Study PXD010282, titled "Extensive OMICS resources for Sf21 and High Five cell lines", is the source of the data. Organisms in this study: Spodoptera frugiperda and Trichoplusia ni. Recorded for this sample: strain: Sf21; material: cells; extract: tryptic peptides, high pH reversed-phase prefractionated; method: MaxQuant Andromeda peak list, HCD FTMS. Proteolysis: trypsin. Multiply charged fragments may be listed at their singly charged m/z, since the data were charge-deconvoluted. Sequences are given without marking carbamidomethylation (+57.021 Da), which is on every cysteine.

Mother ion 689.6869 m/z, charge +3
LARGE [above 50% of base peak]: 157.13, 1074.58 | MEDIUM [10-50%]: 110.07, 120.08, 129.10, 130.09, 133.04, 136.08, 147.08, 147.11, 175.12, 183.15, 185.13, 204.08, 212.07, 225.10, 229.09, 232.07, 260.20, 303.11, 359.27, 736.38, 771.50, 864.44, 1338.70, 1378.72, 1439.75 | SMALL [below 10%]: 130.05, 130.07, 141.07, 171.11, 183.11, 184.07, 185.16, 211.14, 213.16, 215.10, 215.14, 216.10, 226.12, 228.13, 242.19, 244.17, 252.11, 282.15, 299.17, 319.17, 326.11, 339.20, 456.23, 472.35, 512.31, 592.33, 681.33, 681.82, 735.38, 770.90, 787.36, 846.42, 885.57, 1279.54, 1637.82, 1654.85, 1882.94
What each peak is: {"110.07": "Imm-H", "129.10": "y_1-H2O", "130.09": "y_1-NH3", "147.11": "y_1", "157.13": "a_2", "185.13": "b_2", "185.16": "int IV-CO", "213.16": "int IV", "215.14": "int TI", "216.10": "int NT", "228.13": "int LN", "229.09": "int NN", "242.19": "y_2-H2O", "252.11": "int NH", "260.20": "y_2", "282.15": "b_3-NH3", "299.17": "b_3", "359.27": "y_3", "472.35": "y_4", "512.31": "int PTTIV", "770.90": "y_14^2", "771.50": "y_7", "1279.54": "b_12-NH3", "1338.70": "y_12", "1439.75": "y_13", "1637.82": "y_15-NH3", "1654.85": "y_15", "1882.94": "y_17"}
Putative peptide: ALNNNTTSDNHNPTTIVIK, 0.99
PTMs: none
Elemental formula: C86H143N27O32
Error: -0.2 ppm
Bonds covered: 11 of 18
Measured neutral mass: 2066.039 Da